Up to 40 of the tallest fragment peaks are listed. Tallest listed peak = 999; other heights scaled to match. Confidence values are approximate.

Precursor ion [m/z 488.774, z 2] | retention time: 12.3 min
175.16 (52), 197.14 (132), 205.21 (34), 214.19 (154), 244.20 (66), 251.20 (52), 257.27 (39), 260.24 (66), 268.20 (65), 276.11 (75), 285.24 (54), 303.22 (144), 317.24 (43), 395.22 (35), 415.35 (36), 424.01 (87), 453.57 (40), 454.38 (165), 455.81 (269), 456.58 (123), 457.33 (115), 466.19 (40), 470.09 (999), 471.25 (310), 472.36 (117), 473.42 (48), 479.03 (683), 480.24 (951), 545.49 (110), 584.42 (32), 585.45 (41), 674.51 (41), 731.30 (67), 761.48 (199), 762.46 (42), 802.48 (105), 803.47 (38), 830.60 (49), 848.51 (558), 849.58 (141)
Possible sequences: {"KSSEGTLVR": "confident, 99%"}
Molecular formula: C40H73N13O15
Monoisotopic mass: 975.5349 Da
Share of listed intensity explained: 40%
Taxon: Bacteroides thetaiotaomicron
Neutral mass: 975.533 Da
Order taken from the database: G5-V8
Fragment annotation: y1 +R 175.16; y5 545.49; y6 +E 674.51; y7 +S 761.48; y8 +S 848.51; b3 +KSS 303.22; b8 802.48; y2-NH3 257.27; y8-H2O 830.60; b3-H2O 285.24; b4-NH3 415.35; p-H2O++ 480.24; y7 isotope 762.46; b8 isotope 803.47; y8 isotope 849.58

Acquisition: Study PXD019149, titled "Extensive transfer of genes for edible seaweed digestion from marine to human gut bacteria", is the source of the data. The sample comes from Bacteroides thetaiotaomicron. Bacteroides thetaiotaomicron strain 3731 was grown on seaweed-derived carrageenan or galactose as the sole carbon source, in triplicate. Soluble, secreted and membrane proteomes were enriched and analysed by LC-MS/MS to find proteins used in seaweed polysaccharide degradation. Experimental condition: strain: 3731. Proteolysis was carried out with trypsin. Peptides were fragmented with CID and the spectra were recorded on LTQ Orbitrap Classic. MS2 resolution: low (0.5 m/z tolerance).